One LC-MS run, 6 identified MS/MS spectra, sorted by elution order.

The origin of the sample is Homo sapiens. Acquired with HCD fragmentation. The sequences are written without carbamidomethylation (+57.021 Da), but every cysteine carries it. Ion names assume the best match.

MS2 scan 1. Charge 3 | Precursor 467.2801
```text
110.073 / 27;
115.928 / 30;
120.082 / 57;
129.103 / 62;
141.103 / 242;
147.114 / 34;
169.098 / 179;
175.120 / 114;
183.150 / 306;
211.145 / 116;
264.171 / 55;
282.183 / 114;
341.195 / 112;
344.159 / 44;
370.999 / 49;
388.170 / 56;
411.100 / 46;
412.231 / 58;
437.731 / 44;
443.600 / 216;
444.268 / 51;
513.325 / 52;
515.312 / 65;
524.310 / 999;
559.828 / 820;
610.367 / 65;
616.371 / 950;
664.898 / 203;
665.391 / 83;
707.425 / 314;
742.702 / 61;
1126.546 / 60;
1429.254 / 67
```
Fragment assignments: 524.31 y10++ | 616.37 y12++ | 559.83 y11++ | 707.43 y7 | 183.15 internal PL-CO | 141.10 a2 | 443.60 y13+++ | 664.90 y13++ | 169.10 b2 | 211.15 internal PL | 282.18 b3 | 175.12 y1 | 341.20 internal PSR | 610.37 y6 | 412.23 internal APSR | 264.17 b3-H2O
Putative peptide: APLAPSRPPPALGR (0.99)
Precursor mass error: +6.4 ppm | From protein: Visual system homeobox 1 (VSX1, Q9NZR4) | Protein positions: 118-131 | Organism: Homo sapiens | Residues the ladder does not order: P5-R7, P9-G13

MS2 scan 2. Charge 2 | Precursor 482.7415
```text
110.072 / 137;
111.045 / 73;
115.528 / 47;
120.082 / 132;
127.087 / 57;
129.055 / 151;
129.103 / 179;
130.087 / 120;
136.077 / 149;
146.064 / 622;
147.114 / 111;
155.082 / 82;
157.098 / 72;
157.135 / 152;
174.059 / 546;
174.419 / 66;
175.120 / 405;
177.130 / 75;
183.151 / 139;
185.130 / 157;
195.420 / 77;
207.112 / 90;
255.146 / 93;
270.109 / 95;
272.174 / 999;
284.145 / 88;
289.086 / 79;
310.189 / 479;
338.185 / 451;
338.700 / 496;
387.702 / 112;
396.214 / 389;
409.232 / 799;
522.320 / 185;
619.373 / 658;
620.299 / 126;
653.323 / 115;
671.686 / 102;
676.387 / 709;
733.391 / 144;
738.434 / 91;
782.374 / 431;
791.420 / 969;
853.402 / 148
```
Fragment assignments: 272.17 y2 | 409.23 y3 | 676.39 y6 | 619.37 y5 | 338.70 y6++ | 310.19 y5++ | 175.12 y1 | 522.32 y4 | 110.07 H immonium | 255.15 y2-NH3 | 155.08 internal GP | 127.09 internal GP-CO
Putative peptide: [Carbamyl]-MNGPLHPR (0.90)
Precursor mass error: -2.5 ppm | Residues the ladder does not order: M1-N2

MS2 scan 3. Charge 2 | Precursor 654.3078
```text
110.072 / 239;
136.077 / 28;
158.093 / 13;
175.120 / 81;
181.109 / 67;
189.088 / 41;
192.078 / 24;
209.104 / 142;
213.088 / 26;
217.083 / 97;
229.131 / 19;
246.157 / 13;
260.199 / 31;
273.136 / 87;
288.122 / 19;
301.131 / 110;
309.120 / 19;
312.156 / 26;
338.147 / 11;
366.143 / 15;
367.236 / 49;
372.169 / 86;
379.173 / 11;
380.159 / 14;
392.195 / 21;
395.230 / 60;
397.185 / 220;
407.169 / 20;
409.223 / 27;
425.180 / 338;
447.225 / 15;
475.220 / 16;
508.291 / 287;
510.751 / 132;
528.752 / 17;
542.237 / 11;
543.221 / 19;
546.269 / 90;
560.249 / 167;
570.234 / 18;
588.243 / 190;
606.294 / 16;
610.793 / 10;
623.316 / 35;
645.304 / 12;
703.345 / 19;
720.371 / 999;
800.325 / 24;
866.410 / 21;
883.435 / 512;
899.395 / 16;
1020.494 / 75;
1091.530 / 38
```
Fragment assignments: 720.37 y6 | 883.44 y7 | 425.18 b4 | 508.29 y4 | 110.07 H immonium | 397.19 a4 | 588.24 b5 | 560.25 a5 | 209.10 internal AH | 510.75 y8++ | 301.13 internal HY | 217.08 b2 | 546.27 y9++ | 273.14 internal HY-CO | 372.17 internal AHY | 175.12 y1 | 1020.49 y8 | 181.11 internal AH-CO | 189.09 a2 | 1091.53 y9 | 623.32 y5 | 136.08 Y immonium | 409.22 y3 | 312.16 internal PDV | 213.09 internal PD | 800.33 b7 | 866.41 y7-NH3 | 392.20 y3-NH3 | 407.17 b4-H2O | 288.12 b3 | 229.13 y2-NH3 | 703.35 y6-NH3 | 570.23 b5-H2O | 475.22 internal YPDV | 606.29 y5-NH3 | 899.40 b8 | 158.09 y1-NH3 | 246.16 y2 | 645.30 precursor-H2O++ | 338.15 internal EAH | 610.79 y10++
Putative peptide: SEAHYPDVYAR (0.99)
Precursor mass error: +5.2 ppm | From protein: Visual system homeobox 1 (VSX1, Q9NZR4) | Protein positions: 184-194 | Organism: Homo sapiens | Residues the ladder does not order: none

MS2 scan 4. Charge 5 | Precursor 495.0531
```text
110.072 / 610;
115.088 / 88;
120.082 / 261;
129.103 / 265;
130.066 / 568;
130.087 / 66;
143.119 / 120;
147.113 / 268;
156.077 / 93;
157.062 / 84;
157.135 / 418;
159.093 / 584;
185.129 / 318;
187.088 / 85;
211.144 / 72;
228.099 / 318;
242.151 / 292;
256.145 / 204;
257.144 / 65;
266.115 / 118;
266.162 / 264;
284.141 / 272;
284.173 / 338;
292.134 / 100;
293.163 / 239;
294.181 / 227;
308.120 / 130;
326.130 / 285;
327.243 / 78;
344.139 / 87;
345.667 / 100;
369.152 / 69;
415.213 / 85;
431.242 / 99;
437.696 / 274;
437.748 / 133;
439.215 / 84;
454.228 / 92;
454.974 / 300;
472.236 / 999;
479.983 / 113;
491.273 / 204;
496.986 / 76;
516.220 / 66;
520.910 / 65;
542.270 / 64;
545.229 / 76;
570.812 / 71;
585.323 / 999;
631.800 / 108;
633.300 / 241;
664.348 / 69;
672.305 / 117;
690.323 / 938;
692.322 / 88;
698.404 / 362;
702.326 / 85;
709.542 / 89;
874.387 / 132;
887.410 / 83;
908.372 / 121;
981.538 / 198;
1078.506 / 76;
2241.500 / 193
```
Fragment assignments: 472.24 y4 | 585.32 y5 | 110.07 H immonium | 159.09 W immonium | 698.40 y6 | 284.17 y2 | 326.13 internal GMH | 147.11 y1 | 129.10 y1-H2O | 266.16 y2-H2O | 293.16 y5++ | 491.27 y8++ | 981.54 y8 | 454.23 y4-H2O | 415.21 y3 | 439.22 internal LGMH | 130.09 y1-NH3
Putative peptide: ILKSAKDGIMDSCAPWLLGMHK (0.90)
Precursor mass error: -9.8 ppm | From protein: Visual system homeobox 2 (VSX2, P58304) | Protein positions: 236-257 | Organism: Homo sapiens | Residues the ladder does not order: I1-A14, P15-W16

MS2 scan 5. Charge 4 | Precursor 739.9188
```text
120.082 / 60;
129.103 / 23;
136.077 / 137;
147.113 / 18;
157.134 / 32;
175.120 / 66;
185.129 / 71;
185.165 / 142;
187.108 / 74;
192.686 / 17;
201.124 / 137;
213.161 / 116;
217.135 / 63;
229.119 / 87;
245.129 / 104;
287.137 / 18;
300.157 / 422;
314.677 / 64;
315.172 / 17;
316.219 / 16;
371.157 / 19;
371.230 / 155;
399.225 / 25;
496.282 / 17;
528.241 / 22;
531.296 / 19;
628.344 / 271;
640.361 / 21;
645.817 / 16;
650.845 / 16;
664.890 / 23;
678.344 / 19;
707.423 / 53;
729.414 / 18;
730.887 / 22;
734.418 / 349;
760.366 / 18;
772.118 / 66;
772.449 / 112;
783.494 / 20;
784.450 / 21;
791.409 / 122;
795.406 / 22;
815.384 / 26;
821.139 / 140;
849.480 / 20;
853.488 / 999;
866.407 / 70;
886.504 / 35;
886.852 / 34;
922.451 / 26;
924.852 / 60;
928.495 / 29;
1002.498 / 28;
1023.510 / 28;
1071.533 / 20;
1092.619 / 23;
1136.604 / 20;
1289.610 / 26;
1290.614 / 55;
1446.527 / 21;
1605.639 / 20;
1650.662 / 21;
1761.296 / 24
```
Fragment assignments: 853.49 b8 | 300.16 b3 | 734.42 y22+++ | 371.23 a4 | 821.14 y24+++ | 772.45 y23+++ 13C | 245.13 internal PF | 185.13 b2 | 772.12 y23+++ | 175.12 y1 | 217.14 internal PF-CO | 120.08 F immonium | 924.85 y27+++ | 707.42 y7 | 886.50 y26+++ | 157.13 a2 | 399.23 b4 | 664.89 y13++ | 1092.62 y22-NH3++ | 784.45 y16++ | 496.28 b5
Putative peptide: LADVPFLPPRGPEPAAPLAPSRPPPALGR (0.90)
Precursor mass error: +0.5 ppm | From protein: Visual system homeobox 1 (VSX1, Q9NZR4) | Protein positions: 103-131 | Organism: Homo sapiens | Residues the ladder does not order: L1-A2, P9-E13, P14-A16, P17-R22, P23-G28

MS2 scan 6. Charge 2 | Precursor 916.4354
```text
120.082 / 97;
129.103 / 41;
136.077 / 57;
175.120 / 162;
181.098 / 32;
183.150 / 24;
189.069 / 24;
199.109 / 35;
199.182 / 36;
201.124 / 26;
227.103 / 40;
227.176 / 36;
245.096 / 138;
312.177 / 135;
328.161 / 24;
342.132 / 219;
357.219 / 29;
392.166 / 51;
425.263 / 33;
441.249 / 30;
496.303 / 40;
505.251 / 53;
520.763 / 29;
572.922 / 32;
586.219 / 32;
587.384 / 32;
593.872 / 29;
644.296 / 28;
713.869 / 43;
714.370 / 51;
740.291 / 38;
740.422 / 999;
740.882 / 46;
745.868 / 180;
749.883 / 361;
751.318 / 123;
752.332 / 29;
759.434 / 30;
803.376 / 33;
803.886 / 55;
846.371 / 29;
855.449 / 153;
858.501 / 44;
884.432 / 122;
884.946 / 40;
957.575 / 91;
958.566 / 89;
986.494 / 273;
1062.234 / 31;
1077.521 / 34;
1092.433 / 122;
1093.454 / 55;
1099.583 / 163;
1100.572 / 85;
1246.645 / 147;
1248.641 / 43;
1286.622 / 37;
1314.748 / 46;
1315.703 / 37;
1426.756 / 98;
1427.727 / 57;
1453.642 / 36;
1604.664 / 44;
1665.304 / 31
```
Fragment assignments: 740.42 y6 | 986.49 y8 | 342.13 b3 | 745.87 y12++ | 1099.58 y9 | 175.12 y1 | 855.45 y7 | 1246.65 y10 | 245.10 internal PM[Oxidation] | 312.18 y2 | 751.32 internal PM[Oxidation]FLMD | 884.43 precursor-CH4SO++ | 1092.43 b9 | 120.08 F immonium | 505.25 internal PM[Oxidation]FL | 392.17 internal PM[Oxidation]F | 714.37 y12-CH4SO++ 13C | 713.87 y12-CH4SO++ | 227.10 b2 | 496.30 y4 | 199.11 a2 | 803.38 y13++ | 425.26 y3 | 586.22 b5 | 846.37 b7
Putative peptide: PEDPM[Oxidation]FLMDPFAIHR (0.99)
Precursor mass error: +7.1 ppm | From protein: Myeloid leukemia factor 2 (MLF2, Q15773) | Protein positions: 10-24 | Organism: Homo sapiens | Residues the ladder does not order: P1-E2, P4-M5, P10-F11